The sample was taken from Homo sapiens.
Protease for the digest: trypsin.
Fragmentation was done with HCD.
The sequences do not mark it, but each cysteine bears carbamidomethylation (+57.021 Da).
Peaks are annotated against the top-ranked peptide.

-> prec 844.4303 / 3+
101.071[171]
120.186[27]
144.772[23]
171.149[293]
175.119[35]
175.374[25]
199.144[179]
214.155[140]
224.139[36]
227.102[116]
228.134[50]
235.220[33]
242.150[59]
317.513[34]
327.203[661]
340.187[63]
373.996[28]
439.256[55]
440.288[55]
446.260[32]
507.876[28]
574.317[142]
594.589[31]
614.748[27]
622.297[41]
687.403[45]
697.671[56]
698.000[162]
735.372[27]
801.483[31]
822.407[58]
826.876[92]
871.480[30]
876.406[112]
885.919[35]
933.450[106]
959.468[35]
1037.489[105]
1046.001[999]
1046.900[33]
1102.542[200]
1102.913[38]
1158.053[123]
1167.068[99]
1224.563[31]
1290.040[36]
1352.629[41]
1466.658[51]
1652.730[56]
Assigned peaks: 175.119: y1 +R | 622.297: y5 | 735.372: y6 +L | 822.407: y7 +S | 959.468: y8 +H | 1466.658: y12 | 1652.730: y13 +W | 826.876: y13^2 | 876.406: y14^2 +V | 1046.001: y17^2 +PEI | 1102.542: y18^2 +L | 199.144: b2 +VV | 327.203: b3 +Q | 440.288: b4 +L | 1037.489: y17-17^2 | 1158.053: y19-17^2 | 171.149: a2 | 214.155: int. QL-28 | 227.102: int. PE | 228.134: int. VQ | 242.150: int. QL | 340.187: int. LPE | 439.256: int. PEIV | 101.071: Imm-Q
Suggested sequence: VVQLPEIVWDQYTHSLGNFER isolated at M+1 (probable)
Modified residues: none; Chemical formula: C116H172N30O34; Calculated mass: 2529.2652 Da; Protein: ZZ-type zinc finger-containing protein 3 (ZZZ3, Q8IYH5); Residues: 559-579; Precursor neutral mass: 2530.269 Da (M+1 peak)